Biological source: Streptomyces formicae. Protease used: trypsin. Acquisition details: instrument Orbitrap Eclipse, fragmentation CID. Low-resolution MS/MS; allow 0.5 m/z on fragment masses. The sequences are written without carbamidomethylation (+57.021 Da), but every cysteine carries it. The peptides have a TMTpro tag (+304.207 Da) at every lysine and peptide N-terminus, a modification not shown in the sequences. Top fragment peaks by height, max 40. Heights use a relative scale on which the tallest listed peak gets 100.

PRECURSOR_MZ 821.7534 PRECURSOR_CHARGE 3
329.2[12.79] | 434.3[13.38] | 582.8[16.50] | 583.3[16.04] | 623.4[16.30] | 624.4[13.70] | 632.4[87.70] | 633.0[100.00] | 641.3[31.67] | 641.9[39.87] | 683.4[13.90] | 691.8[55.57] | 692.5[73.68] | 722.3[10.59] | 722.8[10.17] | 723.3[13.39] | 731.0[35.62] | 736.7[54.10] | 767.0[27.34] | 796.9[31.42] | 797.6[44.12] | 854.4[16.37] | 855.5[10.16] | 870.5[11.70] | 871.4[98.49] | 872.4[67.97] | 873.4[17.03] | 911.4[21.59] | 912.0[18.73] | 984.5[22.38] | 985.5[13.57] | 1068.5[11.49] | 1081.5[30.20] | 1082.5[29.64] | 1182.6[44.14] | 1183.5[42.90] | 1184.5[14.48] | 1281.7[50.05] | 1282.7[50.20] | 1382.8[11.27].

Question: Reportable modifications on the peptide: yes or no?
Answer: Modifications to report: none.

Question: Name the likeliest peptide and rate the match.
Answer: EPPLENPTVTPIPGDLCYF
Estimated confidence: high, 99%
Not ruled out: nothing close

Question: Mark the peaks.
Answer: 329.2 y2; 434.3 b1; 632.4 b9-H2O++; 641.3 b9++; 691.8 b10++; 796.9 b12++; 870.5 b5; 871.4 y7; 872.4 y7 isotope; 984.5 b6 or y8; 1068.5 b17++; 1081.5 y9; 1182.6 y10; 1281.7 b9 or y11; 1382.8 b10